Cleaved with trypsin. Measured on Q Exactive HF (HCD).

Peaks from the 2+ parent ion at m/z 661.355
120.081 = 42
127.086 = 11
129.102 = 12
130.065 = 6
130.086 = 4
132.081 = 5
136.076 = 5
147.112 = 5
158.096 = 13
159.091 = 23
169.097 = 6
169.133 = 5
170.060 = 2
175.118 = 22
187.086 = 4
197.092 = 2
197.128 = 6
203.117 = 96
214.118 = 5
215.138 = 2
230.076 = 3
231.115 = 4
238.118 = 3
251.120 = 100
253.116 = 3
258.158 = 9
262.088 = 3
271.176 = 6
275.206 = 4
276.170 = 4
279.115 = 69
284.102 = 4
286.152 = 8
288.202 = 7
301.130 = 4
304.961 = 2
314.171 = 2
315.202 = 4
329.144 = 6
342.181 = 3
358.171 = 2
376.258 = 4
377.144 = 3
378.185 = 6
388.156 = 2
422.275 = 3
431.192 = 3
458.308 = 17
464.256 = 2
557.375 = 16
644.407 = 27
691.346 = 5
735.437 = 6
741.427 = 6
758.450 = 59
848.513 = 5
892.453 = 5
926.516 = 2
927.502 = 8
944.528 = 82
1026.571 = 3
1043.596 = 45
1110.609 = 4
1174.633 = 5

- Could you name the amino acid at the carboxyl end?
  Arginine (R)

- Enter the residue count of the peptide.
  Number of residues: 11.

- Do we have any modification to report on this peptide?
  Modifications to report: none.

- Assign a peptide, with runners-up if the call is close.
  FMVWNSVGIIR
Conf.: 99%

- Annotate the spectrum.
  [(251.12, "a2"), (944.53, "y8"), (279.12, "b2"), (758.45, "y7"), (1043.60, "y9"), (120.08, "immonium F"), (644.41, "y6"), (159.09, "immonium W"), (175.12, "y1"), (458.31, "y4"), (557.38, "y5"), (258.16, "VW-CO internal"), (286.15, "VW internal"), (927.50, "y8-NH3"), (288.20, "y2"), (378.19, "b3"), (741.43, "y7-NH3"), (271.18, "y2-NH3"), (1174.63, "y10"), (301.13, "WN internal"), (231.12, "MV internal"), (1026.57, "y9-NH3"), (926.52, "y8-H2O"), (464.26, "y8-NH3 2+"), (358.17, "NSVG internal")]

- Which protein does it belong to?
  WD repeat and HMG-box DNA-binding protein 1 (Wdhd1, P59328), residues 439 to 449.

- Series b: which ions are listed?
  b2 and b3.